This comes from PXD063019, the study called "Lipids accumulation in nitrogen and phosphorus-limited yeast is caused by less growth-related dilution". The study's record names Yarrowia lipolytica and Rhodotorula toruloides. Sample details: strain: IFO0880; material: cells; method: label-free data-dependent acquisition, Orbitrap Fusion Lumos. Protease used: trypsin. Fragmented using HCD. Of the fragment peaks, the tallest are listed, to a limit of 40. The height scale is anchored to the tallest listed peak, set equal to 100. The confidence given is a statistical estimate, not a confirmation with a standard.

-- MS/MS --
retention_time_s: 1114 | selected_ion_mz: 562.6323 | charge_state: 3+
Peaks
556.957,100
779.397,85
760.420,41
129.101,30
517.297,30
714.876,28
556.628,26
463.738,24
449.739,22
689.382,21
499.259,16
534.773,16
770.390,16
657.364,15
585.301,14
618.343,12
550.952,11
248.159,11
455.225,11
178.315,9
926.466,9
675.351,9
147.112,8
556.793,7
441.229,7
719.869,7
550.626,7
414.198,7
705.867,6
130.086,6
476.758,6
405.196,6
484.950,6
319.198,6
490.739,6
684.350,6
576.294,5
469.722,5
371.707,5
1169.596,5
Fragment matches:
- 147.112: y1
- 248.159: y2
- 319.198: y3
- 517.297: y5
- 618.343: y6
- 689.382: y7
- 760.420: y8
- 657.364: y14++
- 714.876: y15++
- 779.397: y16++
- 414.198: b8++
- 926.466: b9
- 463.738: b9++
- 499.259: b10++
- 534.773: b11++
- 1169.596: b12
- 585.301: b12++
- 684.350: b14++
- 719.869: b15++
- 770.390: b16++
- 129.101: y1-H2O
- 130.086: y1-NH3
- 371.707: y8-H2O++
- 705.867: y15-H2O++
- 405.196: b8-H2O++
- 455.225: b9-NH3++
- 490.739: b10-NH3++
- 576.294: b12-H2O++
- 675.351: b14-H2O++
- 556.628: parent-H2O+++
- 556.957: parent-NH3+++
Best match: KEDGRGSPVAATPTATK (99%)
Monoisotopic mass: 1684.8744 Da
Error: +0.4 ppm
Explained intensity: 88%
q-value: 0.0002
Precursor neutral mass: 1684.875 Da
Order not fixed by the main ion series: G4-P8, P13-T14